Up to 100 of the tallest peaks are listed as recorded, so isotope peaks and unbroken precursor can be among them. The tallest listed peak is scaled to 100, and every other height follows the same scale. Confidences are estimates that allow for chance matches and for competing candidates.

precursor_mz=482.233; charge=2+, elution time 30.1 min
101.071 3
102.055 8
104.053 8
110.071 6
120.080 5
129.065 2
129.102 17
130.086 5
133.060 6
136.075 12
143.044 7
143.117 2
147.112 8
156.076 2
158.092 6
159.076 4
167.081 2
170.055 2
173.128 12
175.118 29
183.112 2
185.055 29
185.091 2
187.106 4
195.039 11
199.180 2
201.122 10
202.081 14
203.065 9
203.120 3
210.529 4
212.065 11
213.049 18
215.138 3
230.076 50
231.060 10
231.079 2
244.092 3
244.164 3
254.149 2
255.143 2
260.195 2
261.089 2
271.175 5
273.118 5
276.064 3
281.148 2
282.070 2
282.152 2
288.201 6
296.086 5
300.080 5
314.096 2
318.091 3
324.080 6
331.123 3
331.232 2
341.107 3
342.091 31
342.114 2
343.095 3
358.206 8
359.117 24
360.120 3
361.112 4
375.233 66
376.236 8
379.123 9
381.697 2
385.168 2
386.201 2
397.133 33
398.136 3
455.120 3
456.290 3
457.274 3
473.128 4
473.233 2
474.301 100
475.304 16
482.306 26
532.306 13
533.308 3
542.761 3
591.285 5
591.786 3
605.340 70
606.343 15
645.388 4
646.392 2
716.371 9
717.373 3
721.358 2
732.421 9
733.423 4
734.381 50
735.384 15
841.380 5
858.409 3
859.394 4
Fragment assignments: 102.055 imm E, 104.053 imm M, 158.092 y1-17, 173.128 int SL-28, 175.118 y1, 183.112 int SL-18, 187.106 int VS, 201.122 int SL, 202.081 a2, 212.065 b2-18, 213.049 b2-17, 230.076 b2, 231.079 b2 M+1, 244.092 int NE, 261.089 int EM, 271.175 y2-17, 288.201 y2, 331.123 a3, 341.107 b3-18, 342.091 b3-17, 343.095 b3-17 M+1, 358.206 y3-17, 359.117 b3, 360.120 b3 M+1, 375.233 y3, 376.236 y3 M+1, 456.290 y4-18, 457.274 y4-17, 473.128 b4-17, 474.301 y4, 475.304 y4 M+1, 605.340 y5, 606.343 y5 M+1, 716.371 y6-18, 717.373 y6-18 M+1, 734.381 y6, 735.384 y6 M+1
Peptide: DNEMVSLR - 99%
Modified residues: none; Elemental formula: C38H66N12O15S; Matched intensity: 64%; Cleavages seen: 6 of 7; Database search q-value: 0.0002; Peptide ends: one end was not made by the enzyme; Order taken from the database: D1-N2

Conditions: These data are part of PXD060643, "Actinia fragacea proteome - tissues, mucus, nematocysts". The sample was sourced from Actinia fragacea. The sample: extract: SDT buffer protein extract, trypsin digest. Cleaved with trypsin. The mass spectrometer was Q Exactive HF.